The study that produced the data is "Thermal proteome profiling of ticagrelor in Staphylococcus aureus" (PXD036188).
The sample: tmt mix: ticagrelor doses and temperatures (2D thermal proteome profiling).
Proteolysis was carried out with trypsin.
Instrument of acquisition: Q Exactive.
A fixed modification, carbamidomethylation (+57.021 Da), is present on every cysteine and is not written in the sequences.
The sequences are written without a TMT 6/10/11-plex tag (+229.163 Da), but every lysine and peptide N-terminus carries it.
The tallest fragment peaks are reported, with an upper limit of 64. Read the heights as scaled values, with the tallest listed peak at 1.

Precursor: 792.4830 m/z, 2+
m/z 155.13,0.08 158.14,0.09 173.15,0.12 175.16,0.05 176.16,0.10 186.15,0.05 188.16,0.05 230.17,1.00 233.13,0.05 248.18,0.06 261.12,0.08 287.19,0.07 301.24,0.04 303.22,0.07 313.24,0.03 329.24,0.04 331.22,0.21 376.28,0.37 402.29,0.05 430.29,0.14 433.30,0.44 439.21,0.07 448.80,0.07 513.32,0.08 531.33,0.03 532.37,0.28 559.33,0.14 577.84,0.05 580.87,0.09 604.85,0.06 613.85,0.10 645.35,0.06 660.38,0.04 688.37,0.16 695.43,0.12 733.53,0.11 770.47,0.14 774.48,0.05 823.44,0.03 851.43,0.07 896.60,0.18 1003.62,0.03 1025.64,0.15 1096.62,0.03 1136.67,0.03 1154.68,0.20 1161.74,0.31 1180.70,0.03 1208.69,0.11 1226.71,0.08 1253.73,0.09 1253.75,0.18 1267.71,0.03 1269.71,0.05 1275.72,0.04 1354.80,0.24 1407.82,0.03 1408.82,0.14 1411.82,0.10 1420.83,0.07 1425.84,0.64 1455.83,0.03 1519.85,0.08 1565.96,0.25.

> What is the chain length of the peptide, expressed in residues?
It has 7 residues.

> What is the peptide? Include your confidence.
TVEEYKK
Match confidence: 0.99

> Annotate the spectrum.
376.28 y1, 733.53 y2, 896.60 y3, 1025.64 y4, 513.32 y4++, 1154.68 y5, 577.84 y5++, 1253.75 y6, 331.22 b1, 430.29 b2, 559.33 b3, 688.37 b4, 851.43 b5, 1208.69 b6, 604.85 b6++, 1136.67 y5-H2O, 303.22 a1, 402.29 a2, 531.33 a3, 660.38 a4, 823.44 a5, 1180.70 a6, 230.17 intact tag

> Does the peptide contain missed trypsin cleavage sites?
Missed cleavage count: 1; located after K6.

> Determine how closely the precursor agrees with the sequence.
Theory gives m/z 792.4842; the error is then -1.5 ppm.

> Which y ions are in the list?
y1, y2, y3, y4, y5 and y6.

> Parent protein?
Coagulase (EQ90_03960, A0A2C9TNG7), residues 51 to 57 (shared; other genes: 6).